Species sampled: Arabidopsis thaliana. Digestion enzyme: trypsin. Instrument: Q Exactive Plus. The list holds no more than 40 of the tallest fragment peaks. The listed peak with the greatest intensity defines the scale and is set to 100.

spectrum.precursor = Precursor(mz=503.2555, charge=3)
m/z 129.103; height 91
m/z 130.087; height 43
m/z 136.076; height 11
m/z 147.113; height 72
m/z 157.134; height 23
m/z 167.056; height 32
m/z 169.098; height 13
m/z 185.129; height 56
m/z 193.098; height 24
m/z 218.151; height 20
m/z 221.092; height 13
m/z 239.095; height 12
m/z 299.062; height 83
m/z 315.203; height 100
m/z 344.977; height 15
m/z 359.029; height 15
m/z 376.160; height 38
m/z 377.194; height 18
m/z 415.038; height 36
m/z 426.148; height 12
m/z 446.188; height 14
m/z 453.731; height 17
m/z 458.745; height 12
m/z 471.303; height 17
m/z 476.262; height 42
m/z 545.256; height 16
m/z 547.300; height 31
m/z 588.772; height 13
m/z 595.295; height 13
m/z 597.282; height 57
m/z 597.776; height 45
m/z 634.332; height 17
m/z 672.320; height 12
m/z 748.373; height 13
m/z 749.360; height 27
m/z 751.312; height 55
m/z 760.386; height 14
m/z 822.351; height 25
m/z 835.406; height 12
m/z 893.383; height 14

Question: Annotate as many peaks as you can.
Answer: 129.10: y1-H2O | 130.09: y1-NH3 | 136.08: Imm-Y | 147.11: y1 | 169.10: internal PA | 193.10: internal GY-CO | 218.15: y2 | 221.09: internal GY | 315.20: y3 | 377.19: b3 | 446.19: internal SKDD | 476.26: b4 | 545.26: y5 | 547.30: b5 | 588.77: b11-NH3(2+) | 597.28: b11(2+) | 634.33: b6 | 672.32: b13-H2O(2+) | 748.37: b7 | 760.39: y7 | 835.41: b8

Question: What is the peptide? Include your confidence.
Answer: RGYVASNSKDDPAK
How sure: very high

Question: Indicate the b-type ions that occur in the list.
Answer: b3, b4, b5, b6, b7, b8 and b11.

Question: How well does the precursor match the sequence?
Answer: Referenced to the computed m/z of 503.2548, the error is +1.3 ppm.

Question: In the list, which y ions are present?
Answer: y1, y2, y3, y5 and y7.